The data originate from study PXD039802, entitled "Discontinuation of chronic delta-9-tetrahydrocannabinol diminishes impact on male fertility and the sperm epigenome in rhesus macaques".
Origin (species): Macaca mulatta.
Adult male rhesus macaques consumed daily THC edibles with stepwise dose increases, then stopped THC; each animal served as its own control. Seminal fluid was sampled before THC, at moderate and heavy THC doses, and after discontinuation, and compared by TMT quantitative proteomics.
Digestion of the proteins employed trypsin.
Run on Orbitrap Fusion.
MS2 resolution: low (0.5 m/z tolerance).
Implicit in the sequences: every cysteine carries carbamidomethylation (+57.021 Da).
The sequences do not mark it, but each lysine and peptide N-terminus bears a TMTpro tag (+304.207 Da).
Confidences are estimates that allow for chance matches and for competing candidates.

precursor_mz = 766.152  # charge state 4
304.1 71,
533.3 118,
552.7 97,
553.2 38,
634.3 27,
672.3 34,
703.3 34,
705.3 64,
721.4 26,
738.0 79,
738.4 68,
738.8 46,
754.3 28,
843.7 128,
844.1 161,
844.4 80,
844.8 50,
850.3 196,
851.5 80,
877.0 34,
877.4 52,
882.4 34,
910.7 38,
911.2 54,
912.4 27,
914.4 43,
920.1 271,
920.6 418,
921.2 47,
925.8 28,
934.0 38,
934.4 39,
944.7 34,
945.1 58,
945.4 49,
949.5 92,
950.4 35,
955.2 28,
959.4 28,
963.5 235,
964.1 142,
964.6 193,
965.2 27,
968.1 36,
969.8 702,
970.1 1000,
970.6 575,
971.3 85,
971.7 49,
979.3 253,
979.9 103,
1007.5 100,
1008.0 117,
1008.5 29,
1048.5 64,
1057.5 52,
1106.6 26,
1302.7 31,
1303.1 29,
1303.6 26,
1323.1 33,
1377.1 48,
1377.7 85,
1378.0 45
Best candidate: LDTSEVVFNSKEQGSWGREER
Assignment confidence: very high
Not ruled out: none close
PTMs: only the fixed ones; Molecular formula: C120[13C]14H211N33[15N]4O44; Calculated mass: 3060.5762 Da; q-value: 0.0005; Measured neutral mass: 3060.579 Da; Order not shown by the fragments: L1-D2, S10-E12, Q13-E19
Assigned peaks: 920.6 -> b19^3+, 979.3 -> b12^2+, 963.5 -> b20^3+, 850.3 -> b5, 844.1 -> y19^3+, 533.3 -> b2, 1008.0 -> y14^2+, 552.7 -> y9^2+, 949.5 -> b6, 851.5 -> b5 13C, 304.1 -> y2, 1048.5 -> b7, 934.0 -> y13^2+, 950.4 -> b6 13C, 877.0 -> y12^2+, 703.3 -> b4-18, 959.4 -> y8-17, 634.3 -> b3, 721.4 -> b4